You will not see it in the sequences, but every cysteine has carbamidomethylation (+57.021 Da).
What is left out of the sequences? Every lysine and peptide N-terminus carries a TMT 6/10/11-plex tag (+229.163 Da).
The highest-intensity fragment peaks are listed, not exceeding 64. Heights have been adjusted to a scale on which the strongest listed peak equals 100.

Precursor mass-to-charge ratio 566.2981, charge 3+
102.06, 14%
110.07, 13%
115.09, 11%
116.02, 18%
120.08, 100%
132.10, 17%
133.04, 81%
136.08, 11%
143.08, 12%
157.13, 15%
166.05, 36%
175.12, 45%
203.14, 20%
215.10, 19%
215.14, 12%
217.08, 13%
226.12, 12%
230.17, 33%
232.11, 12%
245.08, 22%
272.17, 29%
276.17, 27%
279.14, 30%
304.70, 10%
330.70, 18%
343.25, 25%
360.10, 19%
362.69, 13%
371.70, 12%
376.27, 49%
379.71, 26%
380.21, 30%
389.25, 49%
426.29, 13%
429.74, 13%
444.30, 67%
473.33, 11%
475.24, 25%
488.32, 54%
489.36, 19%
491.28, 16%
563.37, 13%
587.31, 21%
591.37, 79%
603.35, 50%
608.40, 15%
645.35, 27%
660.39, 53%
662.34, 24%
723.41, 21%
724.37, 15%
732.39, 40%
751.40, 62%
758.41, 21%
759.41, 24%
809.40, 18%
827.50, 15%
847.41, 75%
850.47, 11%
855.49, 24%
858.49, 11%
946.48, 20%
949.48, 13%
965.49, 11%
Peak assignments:
175.12  y(1) +R
276.17  y(2) +T
389.25  y(3) +I
488.32  y(4) +V
603.35  y(5) +D
732.39  y(6) +E
847.41  y(7) +D
946.48  y(8) +V
343.25  b(1) +L
444.30  b(2) +T
591.37  b(3) +F
751.40  b(4) +C
850.47  b(5) +V
965.49  b(6) +D
426.29  b(2)-H2O
563.37  a(3)
723.41  a(4)
215.10  internal VD
215.14  internal IT
217.08  internal DE-CO
245.08  internal DE
360.10  internal DED
102.06  E immonium
120.08  F immonium
133.04  C(cam) immonium
230.17  tag ion
Interpretation: LTFCVDEDVITR
Reliability: 0.99
Could also be: n/a
PTMs: only the fixed ones
Chemical formula: C71[13C]4H122N17[15N]O24S
Bond coverage: 11 of 11
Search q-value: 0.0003
Precursor neutral mass: 1695.872 Da
Order not fixed by the main ion series: none

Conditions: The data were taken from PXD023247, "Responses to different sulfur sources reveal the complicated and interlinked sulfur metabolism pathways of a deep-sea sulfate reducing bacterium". Sample source (organism): Oceanidesulfovibrio marinus. Experimental condition: run type: fraction series; strain: CS1; material: cells. Protein digestion was performed with trypsin. Mass spectrometer Q Exactive Plus, fragmentation HCD.